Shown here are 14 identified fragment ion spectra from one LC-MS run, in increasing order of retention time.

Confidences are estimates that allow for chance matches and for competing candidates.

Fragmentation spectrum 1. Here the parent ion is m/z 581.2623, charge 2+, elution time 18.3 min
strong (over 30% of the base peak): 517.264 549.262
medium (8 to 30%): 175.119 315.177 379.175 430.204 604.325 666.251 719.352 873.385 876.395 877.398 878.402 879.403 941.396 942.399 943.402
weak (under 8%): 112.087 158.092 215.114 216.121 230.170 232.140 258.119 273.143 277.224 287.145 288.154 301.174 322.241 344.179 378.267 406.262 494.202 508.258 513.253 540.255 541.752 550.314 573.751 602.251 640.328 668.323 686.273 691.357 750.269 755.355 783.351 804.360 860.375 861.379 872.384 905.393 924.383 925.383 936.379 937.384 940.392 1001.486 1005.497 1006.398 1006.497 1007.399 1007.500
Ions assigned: y1 = 175.119 | y2 = 232.140 | y3 = 379.175 | y4 = 494.202 | b1 = 406.262 | b3 = 668.323 | b4 = 783.351 | y1-NH3 = 158.092 | y2-NH3 = 215.114 | y3-CH4SO = 315.177 | y4-CH4SO = 430.204 | b3-CH4SO = 604.325 | b4-CH4SO = 719.352 | a1 = 378.267 | a3 = 640.328 | a4 = 755.355 | p-CH4SO++ = 549.262 | immonium R-NH3 = 112.087
Best candidate: (+304.21)-TM(+15.99)DDM(+15.99)GR
Confidence: good, 90%
Alternative assignments: -

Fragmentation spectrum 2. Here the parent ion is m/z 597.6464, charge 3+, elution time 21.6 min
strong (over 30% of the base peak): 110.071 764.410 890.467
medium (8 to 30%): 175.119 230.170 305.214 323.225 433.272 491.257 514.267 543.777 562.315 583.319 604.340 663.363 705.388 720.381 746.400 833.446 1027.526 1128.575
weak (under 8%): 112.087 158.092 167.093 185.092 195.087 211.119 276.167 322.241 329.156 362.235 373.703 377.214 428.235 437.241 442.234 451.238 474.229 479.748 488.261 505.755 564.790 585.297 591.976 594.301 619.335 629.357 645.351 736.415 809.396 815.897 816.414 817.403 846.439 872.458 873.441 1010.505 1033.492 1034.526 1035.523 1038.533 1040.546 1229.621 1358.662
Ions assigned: y1 = 175.119 | y2 = 276.167 | y3 = 377.214 | y4 = 491.257 | y5 = 604.340 | y6 = 705.388 | y7 = 833.446 | y8 = 890.467 | y9 = 1027.526 | y9++ = 514.267 | y10 = 1128.575 | y10++ = 564.790 | y11 = 1229.621 | y12 = 1358.662 | b1 = 433.272 | b2 = 562.315 | b3 = 663.363 | b4 = 764.410 | b5++ = 451.238 | b6++ = 479.748 | b7++ = 543.777 | b8++ = 594.301 | y1-NH3 = 158.092 | y4-NH3 = 474.229 | y7-NH3 = 816.414 | y8-H2O = 872.458 | y8-NH3 = 873.441 | y9-NH3 = 1010.505 | y9-NH3++ = 505.755 | b3-H2O = 645.351 | b4-H2O = 746.400 | b5-H2O++ = 442.234 | b8-H2O++ = 585.297 | a4 = 736.415 | p-NH3+++ = 591.976 | int(HG-CO) = 167.093 | int(HG) = 195.087 | immonium H = 110.071 | immonium R-NH3 = 112.087 | cleaved tag = 305.214
Best candidate: (+304.21)-QETTHGQTINTTR
Confidence: firm, 99%
Alternative assignments: -

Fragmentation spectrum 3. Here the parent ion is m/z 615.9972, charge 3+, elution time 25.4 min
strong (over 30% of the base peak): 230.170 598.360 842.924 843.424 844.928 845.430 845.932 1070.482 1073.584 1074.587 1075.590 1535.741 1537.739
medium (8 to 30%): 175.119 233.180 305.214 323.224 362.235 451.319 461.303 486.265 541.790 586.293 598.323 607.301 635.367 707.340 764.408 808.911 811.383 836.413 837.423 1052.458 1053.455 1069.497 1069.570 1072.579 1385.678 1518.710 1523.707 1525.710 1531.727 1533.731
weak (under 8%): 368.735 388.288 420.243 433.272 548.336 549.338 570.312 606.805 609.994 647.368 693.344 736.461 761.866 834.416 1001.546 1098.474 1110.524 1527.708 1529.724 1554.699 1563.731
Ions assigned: y1 = 451.319 | y3 = 736.461 | y3++ = 368.735 | y7++ = 541.790 | y10 = 1385.678 | y10++ = 693.344 | b1 = 362.235 | b2 = 461.303 | b3 = 548.336 | b4 = 635.367 | b5 = 764.408 | b9 = 1110.524 | p-H2O+++ = 609.994 | cleaved tag = 305.214
Best candidate: (+304.21)-GVSSESSGDREK(+304.21)
Confidence: good, 90%
Alternative assignments: -

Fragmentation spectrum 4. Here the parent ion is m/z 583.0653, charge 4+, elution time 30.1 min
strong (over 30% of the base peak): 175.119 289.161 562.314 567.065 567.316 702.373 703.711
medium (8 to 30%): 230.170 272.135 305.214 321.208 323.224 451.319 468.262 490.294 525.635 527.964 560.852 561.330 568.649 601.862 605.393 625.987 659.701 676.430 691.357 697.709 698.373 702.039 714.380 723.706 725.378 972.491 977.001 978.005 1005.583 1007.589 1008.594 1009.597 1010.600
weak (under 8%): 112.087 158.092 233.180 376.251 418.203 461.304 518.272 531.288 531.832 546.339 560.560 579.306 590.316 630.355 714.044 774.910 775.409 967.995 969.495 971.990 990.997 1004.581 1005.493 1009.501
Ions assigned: y1 = 175.119 | y2 = 289.161 | y3 = 418.203 | y4 = 531.288 | y5 = 630.355 | y6++ = 531.832 | b1 = 376.251 | b3 = 562.314 | b4 = 691.357 | y1-NH3 = 158.092 | y2-NH3 = 272.135 | p-CH4SO++++ = 567.065 | immonium R-NH3 = 112.087 | cleaved tag = 305.214 | p-CH4SO++++ iso1 = 567.316
Best candidate: (+304.21)-AADESERGM(+15.99)K(+304.21)VIENR
Confidence: firm, 99%
Alternative assignments: -

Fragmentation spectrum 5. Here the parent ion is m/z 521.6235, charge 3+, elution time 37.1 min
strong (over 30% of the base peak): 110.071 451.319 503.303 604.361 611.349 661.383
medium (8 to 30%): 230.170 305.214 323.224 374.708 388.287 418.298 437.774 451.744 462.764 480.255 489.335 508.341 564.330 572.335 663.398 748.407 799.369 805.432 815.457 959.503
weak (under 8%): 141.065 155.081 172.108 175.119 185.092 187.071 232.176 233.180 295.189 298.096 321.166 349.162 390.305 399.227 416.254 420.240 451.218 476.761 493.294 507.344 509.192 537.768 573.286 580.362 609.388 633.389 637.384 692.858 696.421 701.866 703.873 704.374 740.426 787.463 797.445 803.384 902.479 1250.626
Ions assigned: y1 = 451.319 | y2 = 611.349 | y3 = 748.407 | y3++ = 374.708 | y4 = 805.432 | y5 = 902.479 | y5++ = 451.744 | y6 = 959.503 | y6++ = 480.255 | y7++ = 537.768 | y8++ = 573.286 | b1 = 418.298 | b2 = 489.335 | b3 = 604.361 | b4 = 661.383 | b6 = 815.457 | b7++ = 476.761 | b5-H2O = 740.426 | b6-H2O = 797.445 | a1 = 390.305 | a4 = 633.389 | a6 = 787.463 | int(GP) = 155.081 | int(AD) = 187.071 | int(HC(+57.02)) = 298.096 | int(GPGH) = 349.162 | immonium H = 110.071 | cleaved tag = 305.214
Best candidate: (+304.21)-LADGPGHC(+57.02)K(+304.21)
Confidence: firm, 99%
Alternative assignments: -
Likely co-fragmented peptide: (+304.21)-STAVTTSSAK(+304.21) (3+, m/z 520.97): b2 = 493.294 | b3 = 564.330 | y3 = 609.388 | b4 = 663.398 | y4 = 696.421

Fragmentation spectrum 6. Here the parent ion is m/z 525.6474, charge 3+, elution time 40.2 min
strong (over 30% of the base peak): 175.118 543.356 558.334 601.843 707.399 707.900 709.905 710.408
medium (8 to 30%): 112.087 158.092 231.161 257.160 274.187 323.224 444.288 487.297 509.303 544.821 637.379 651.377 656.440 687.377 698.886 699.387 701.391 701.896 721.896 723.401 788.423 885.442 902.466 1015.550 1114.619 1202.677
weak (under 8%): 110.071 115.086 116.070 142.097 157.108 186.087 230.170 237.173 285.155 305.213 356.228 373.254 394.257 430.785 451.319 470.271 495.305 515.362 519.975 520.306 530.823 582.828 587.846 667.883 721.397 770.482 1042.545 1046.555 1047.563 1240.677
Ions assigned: y1 = 175.118 | y2 = 274.187 | y3 = 373.254 | y4 = 487.297 | y5 = 558.334 | y6 = 687.377 | y7 = 788.423 | y8 = 902.466 | y9 = 1015.550 | y10 = 1114.619 | b1++ = 231.161 | b4++ = 394.257 | b6++ = 509.303 | b7++ = 544.821 | b8 = 1202.677 | b8++ = 601.843 | b9++ = 651.377 | y1-H2O = 157.108 | y1-NH3 = 158.092 | y2-NH3 = 257.160 | y3-NH3 = 356.228 | y4-NH3 = 470.271 | y8-NH3 = 885.442 | b2-NH3 = 543.356 | b3-NH3 = 656.440 | b4-NH3 = 770.482 | p-NH3+++ = 519.975 | int(AN) = 186.087 | int(ANV) = 285.155 | immonium R-NH3 = 112.087 | cleaved tag = 305.213 | p-NH3+++ iso1 = 520.306
Best candidate: (+304.21)-RVLNTEANVVR
Confidence: firm, 99%
Alternative assignments: -

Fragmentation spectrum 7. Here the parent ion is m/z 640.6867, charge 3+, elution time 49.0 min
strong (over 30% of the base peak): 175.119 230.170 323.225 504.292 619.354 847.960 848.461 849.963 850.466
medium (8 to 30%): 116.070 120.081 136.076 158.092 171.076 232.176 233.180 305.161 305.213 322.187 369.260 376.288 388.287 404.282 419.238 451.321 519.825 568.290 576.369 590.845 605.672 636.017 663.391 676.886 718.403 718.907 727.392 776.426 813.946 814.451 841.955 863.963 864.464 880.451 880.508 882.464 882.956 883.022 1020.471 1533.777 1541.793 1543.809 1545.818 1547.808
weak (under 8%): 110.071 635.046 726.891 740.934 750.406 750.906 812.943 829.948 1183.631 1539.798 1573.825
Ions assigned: y1 = 175.119 | y2 = 322.187 | y4 = 568.290 | b1 = 404.282 | b7++ = 676.886 | b8++ = 750.406 | y1-NH3 = 158.092 | y2-NH3 = 305.161 | y4-CH4SO = 504.292 | y9-CH4SO = 1020.471 | b10-H2O++ = 864.464 | a1 = 376.288 | p-CH4SO+++ = 619.354 | immonium F = 120.081 | cleaved tag = 305.213 | b8++ iso1 = 750.906
Best candidate: (+304.21)-VK(+304.21)GTNEDM(+15.99)VFR
Confidence: firm, 99%
Alternative assignments: -

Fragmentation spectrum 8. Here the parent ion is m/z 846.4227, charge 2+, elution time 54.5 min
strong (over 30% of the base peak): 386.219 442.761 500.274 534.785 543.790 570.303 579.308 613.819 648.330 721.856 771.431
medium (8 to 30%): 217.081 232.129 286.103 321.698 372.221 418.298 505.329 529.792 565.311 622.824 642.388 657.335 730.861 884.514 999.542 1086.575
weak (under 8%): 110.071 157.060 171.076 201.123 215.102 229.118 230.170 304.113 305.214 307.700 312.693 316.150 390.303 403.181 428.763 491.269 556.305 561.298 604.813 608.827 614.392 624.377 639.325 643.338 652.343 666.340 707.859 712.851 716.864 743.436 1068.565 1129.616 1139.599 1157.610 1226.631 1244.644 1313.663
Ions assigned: y2 = 232.129 | b1 = 418.298 | b2 = 505.329 | b3 = 642.388 | b4 = 771.431 | b5 = 884.514 | b6 = 999.542 | b6++ = 500.274 | b7 = 1086.575 | b7++ = 543.790 | b8 = 1157.610 | b8++ = 579.308 | b9 = 1244.644 | b9++ = 622.824 | b10++ = 666.340 | b11++ = 730.861 | y2-NH3 = 215.102 | b3-H2O = 624.377 | b6-H2O++ = 491.269 | b7-H2O = 1068.565 | b7-H2O++ = 534.785 | b8-H2O = 1139.599 | b8-H2O++ = 570.303 | b9-H2O = 1226.631 | b9-H2O++ = 613.819 | b10-H2O = 1313.663 | b10-H2O++ = 657.335 | b11-H2O++ = 721.856 | a1 = 390.303 | a3 = 614.392 | a4 = 743.436 | a8 = 1129.616 | int(LD-CO) = 201.123 | int(SE) = 217.081 | int(LD) = 229.118 | int(SSE-H2O) = 286.103 | int(SSE) = 304.113 | int(LDS) = 316.150 | int(SSEV) = 403.181 | immonium H = 110.071 | cleaved tag = 305.214
Best candidate: (+304.21)-ISHELDSASSEVN
Confidence: firm, 99%
Alternative assignments: -

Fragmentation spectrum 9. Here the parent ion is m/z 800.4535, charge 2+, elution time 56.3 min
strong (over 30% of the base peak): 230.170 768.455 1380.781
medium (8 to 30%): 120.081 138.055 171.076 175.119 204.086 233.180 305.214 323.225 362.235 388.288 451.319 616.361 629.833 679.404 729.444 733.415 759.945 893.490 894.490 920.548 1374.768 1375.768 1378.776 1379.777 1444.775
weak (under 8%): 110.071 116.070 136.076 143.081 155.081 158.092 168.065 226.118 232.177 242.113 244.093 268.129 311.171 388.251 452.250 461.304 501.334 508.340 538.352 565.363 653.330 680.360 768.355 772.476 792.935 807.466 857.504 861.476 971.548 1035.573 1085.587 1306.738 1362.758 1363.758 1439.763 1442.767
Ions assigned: y1 = 451.319 | y2 = 565.363 | y3 = 679.404 | y4 = 807.466 | y5 = 920.548 | y6 = 1035.573 | b1 = 452.250 | b3 = 680.360 | b2-CH4SO = 501.334 | b3-CH4SO = 616.361 | b4-CH4SO = 729.444 | b5-CH4SO = 857.504 | b6-CH4SO = 971.548 | b7-CH4SO = 1085.587 | p-CH4SO++ = 768.455 | cleaved tag = 305.214
Best candidate: (+304.21)-M(+15.99)LDLQNNK(+304.21)
Confidence: good, 90%
Alternative assignments: -

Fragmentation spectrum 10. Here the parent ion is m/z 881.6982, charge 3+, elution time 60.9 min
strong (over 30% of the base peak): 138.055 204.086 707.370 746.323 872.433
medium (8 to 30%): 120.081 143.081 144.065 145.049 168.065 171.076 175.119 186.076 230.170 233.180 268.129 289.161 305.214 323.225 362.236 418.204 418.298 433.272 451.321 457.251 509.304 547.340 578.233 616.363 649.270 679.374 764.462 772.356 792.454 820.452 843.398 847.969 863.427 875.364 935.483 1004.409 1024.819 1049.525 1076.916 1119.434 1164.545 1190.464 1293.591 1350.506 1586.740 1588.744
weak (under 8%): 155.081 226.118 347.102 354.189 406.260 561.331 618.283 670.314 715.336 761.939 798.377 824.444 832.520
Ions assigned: y1 = 175.119 | y3 = 289.161 | y4 = 418.204 | y5 = 578.233 | y6 = 649.270 | y7 = 746.323 | y8 = 875.364 | y9 = 1004.409 | y10 = 1119.434 | y11 = 1190.464 | y12 = 1350.506 | b1 = 418.298 | b2 = 547.340 | b3 = 707.370 | b4 = 820.452 | b5 = 935.483 | b6 = 1049.525 | b7 = 1164.545 | b8 = 1293.591 | a3 = 679.374 | a4 = 792.454 | int(C(+57.02)AD) = 347.102 | cleaved tag = 305.214
Best candidate: (+304.21)-LEC(+57.02)IDNDEC(+57.02)ADEEPAC(+57.02)EGGR
Confidence: firm, 99%
Alternative assignments: -

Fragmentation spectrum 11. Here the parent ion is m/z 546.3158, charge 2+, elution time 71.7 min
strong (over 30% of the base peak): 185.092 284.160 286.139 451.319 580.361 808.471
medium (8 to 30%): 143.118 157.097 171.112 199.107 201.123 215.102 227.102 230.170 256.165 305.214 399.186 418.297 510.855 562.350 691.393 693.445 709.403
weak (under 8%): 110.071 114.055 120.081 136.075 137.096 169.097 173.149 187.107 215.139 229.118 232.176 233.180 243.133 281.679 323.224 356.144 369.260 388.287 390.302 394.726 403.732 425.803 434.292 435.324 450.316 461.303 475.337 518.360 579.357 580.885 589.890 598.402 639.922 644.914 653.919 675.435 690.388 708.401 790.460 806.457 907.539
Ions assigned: y1 = 451.319 | y2 = 580.361 | y3 = 693.445 | y4 = 808.471 | y5 = 907.539 | b1 = 114.055 | b2 = 185.092 | b3 = 284.160 | b4 = 399.186 | y1-NH3 = 434.292 | y2-H2O = 562.350 | y3-H2O = 675.435 | y4-H2O = 790.460 | a2 = 157.097 | a3 = 256.165 | int(AV-CO) = 143.118 | int(AV) = 171.112 | int(VD-CO) = 187.107 | int(DL-CO) = 201.123 | int(VD) = 215.102 | int(LE-CO) = 215.139 | int(DL) = 229.118 | int(LE) = 243.133 | int(AVD) = 286.139 | cleaved tag = 305.214
Best candidate: (+42.01)-AAVDLEK(+304.21)
Confidence: firm, 99%
Alternative assignments: -

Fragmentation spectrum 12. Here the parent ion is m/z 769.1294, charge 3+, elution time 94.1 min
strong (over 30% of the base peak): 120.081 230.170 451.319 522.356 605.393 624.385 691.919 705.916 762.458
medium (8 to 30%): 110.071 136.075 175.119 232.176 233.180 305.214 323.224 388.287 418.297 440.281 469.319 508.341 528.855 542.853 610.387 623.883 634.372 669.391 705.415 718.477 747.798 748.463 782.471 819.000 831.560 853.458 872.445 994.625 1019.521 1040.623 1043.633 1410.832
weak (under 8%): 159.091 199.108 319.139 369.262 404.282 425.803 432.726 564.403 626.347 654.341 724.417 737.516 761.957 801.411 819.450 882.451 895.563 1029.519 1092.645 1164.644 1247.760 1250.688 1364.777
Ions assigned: y1 = 451.319 | y2 = 522.356 | y3 = 669.391 | y4 = 782.471 | y5 = 895.563 | b1 = 737.516 | b1++ = 369.262 | b2++ = 425.803 | b3++ = 469.319 | b4++ = 542.853 | b5 = 1247.760 | b5++ = 624.385 | b6 = 1410.832 | b6++ = 705.916 | b7++ = 762.458 | b8++ = 819.000 | y3-CH4SO = 605.393 | y4-CH4SO = 718.477 | y5-CH4SO = 831.560 | y6-CH4SO = 994.625 | p-CH4SO+++ = 747.798 | immonium F = 120.081 | immonium Y = 136.075 | cleaved tag = 305.214
Best candidate: (+304.21)-K(+304.21)LSFYYLIM(+15.99)AK(+304.21)
Confidence: firm, 99%
Alternative assignments: -

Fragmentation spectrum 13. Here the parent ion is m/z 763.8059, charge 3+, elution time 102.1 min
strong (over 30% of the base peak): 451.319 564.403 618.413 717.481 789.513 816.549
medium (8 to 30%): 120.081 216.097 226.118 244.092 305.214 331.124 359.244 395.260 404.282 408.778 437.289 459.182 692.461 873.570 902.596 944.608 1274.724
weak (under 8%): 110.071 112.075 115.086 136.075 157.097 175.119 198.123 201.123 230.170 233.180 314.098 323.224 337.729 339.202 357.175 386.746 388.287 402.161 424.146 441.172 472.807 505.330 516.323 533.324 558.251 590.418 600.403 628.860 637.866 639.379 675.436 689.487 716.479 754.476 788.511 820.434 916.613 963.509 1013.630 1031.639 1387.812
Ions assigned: y1 = 451.319 | y2 = 564.403 | y3 = 692.461 | y4 = 789.513 | y4++ = 395.260 | y5 = 902.596 | b1 = 404.282 | b2 = 505.330 | b3 = 618.413 | b4 = 717.481 | b5 = 816.549 | b6 = 873.570 | b7 = 944.608 | b8 = 1031.639 | b10 = 1274.724 | b11 = 1387.812 | y3-NH3 = 675.436 | y4-NH3++ = 386.746 | b3-H2O = 600.403 | b8-H2O = 1013.630 | a3 = 590.418 | a4 = 689.487 | a7 = 916.613 | int(VG) = 157.097 | int(PQ-CO) = 198.123 | int(SQ) = 216.097 | int(PQ) = 226.118 | int(QD) = 244.092 | int(SQD) = 331.124 | int(IPQ) = 339.202 | int(QDI) = 357.175 | int(ASQD) = 402.161 | cleaved tag = 305.214
Best candidate: (+304.21)-VTLVVGASQDIIPQLK(+304.21)
Confidence: firm, 99%
Alternative assignments: -

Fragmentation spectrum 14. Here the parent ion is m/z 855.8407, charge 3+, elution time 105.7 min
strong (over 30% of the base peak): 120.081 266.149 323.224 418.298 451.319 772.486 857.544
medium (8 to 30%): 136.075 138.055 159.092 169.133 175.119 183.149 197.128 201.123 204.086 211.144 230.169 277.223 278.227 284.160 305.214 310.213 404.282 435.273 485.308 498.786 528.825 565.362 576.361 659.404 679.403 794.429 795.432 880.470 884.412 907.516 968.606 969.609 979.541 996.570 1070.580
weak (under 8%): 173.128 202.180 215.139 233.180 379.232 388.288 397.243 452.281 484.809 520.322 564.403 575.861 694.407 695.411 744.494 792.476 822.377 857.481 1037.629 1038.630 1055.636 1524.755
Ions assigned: y1 = 451.319 | y2 = 565.362 | y3 = 679.403 | y4 = 794.429 | y5 = 907.516 | y6 = 1070.580 | b1 = 418.298 | b4 = 659.404 | b5 = 772.486 | b7 = 968.606 | b8 = 1055.636 | b8-H2O = 1037.629 | a5 = 744.494 | int(PVS-H2O) = 266.149 | int(PVS) = 284.160 | int(LPV) = 310.213 | int(LPVS) = 397.243 | immonium Y = 136.075 | cleaved tag = 305.214 | b8-H2O iso1 = 1038.630
Best candidate: (+304.21)-LPSGLPVSLLTLYLDNNK(+304.21)
Confidence: firm, 99%
Alternative assignments: -

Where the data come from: The sample was prepared from Homo sapiens. Peptides were produced with trypsin as the protease. Instrument: Orbitrap Exploris 480, HCD.